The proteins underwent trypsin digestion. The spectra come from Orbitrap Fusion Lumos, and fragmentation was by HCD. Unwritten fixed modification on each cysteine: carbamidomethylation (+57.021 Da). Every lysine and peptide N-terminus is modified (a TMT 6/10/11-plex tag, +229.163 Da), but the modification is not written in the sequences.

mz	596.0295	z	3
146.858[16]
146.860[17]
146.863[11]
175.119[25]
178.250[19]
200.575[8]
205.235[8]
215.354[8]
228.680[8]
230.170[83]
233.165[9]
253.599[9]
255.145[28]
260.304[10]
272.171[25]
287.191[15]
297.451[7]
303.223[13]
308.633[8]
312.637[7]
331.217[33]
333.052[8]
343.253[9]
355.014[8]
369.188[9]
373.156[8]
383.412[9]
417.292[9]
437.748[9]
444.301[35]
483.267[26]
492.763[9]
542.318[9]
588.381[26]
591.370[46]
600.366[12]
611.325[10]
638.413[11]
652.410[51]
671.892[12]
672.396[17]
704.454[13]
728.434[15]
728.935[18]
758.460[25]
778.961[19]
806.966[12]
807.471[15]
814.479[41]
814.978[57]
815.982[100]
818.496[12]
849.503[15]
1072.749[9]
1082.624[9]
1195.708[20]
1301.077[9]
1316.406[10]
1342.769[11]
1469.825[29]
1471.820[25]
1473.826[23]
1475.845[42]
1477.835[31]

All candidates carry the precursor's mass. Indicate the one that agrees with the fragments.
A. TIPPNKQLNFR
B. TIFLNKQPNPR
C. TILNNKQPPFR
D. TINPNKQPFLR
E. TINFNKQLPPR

B = TIFLNKQPNPR. Matches among the b and y ions: 7 for A, 16 for B, 6 for C, 6 for D and 7 for E.

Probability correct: 99%
What each peak is:
- tag ion, 230.170
- b7^2, 652.410
- b3, 591.370
- b2, 444.301
- b1, 331.217
- y2-17, 255.145
- y4, 483.267
- b6^2, 588.381
- y2, 272.171
- y1, 175.119
- y8, 1195.708
- y10^2 isotope, 728.935
- y9^2 isotope, 672.396
- y10^2, 728.434
- b4, 704.454
- a1, 303.223
- b5, 818.496
- y9^2, 671.892
- int. NKQ, 600.366
- y9, 1342.769
- y5, 611.325
- y7, 1082.624
- y3-17, 369.188